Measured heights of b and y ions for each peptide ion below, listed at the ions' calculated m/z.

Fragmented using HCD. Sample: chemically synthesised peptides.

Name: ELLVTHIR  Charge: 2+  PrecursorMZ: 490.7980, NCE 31
175.119 0.13 (y1)
243.134 0.40 (b2)
263.658 0.12 (y4++)
288.203 0.09 (y2)
313.193 0.12 (y5++)
356.218 0.10 (b3)
369.735 0.17 (y6++)
425.262 0.24 (y3)
426.277 0.06 (y7++)
526.310 1.00 (y4)
625.378 0.83 (y5)
738.462 0.71 (y6)
851.546 0.02 (y7)

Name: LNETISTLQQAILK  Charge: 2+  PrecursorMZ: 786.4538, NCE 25
147.113 0.07 (y1)
228.134 0.21 (b2)
260.197 0.14 (y2)
357.177 0.16 (b3)
373.281 0.07 (y3)
444.318 0.07 (y4)
458.225 0.19 (b4)
557.845 0.02 (y10++)
571.309 0.13 (b5)
572.377 0.09 (y5)
658.341 0.03 (b6)
672.890 0.03 (y12++)
700.435 0.18 (y6)
729.912 0.02 (y13++)
759.388 0.01 (b7)
813.519 0.16 (y7)
872.472 0.02 (b8)
914.567 0.22 (y8)
1000.531 0.01 (b9)
1001.599 1.00 (y9)
1114.683 0.28 (y10)
1128.589 0.02 (b10)
1199.627 0.03 (b11)
1215.731 0.22 (y11)
1312.711 0.03 (b12)
1344.773 0.12 (y12)
1425.795 0.02 (b13)

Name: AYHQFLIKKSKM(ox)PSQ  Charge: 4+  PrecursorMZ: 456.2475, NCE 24
147.076 0.28 (y1)
235.108 0.12 (b2)
372.167 0.12 (b3)
475.260 0.12 (y8++)
497.943 0.04 (b12+++)
529.961 1.00 (y13+++)
530.294 0.92 (b13+++)
531.802 0.28 (y9++)
559.304 0.80 (b14+++)
584.315 0.32 (y14+++)
588.344 0.08 (y10++)
647.294 0.12 (b5)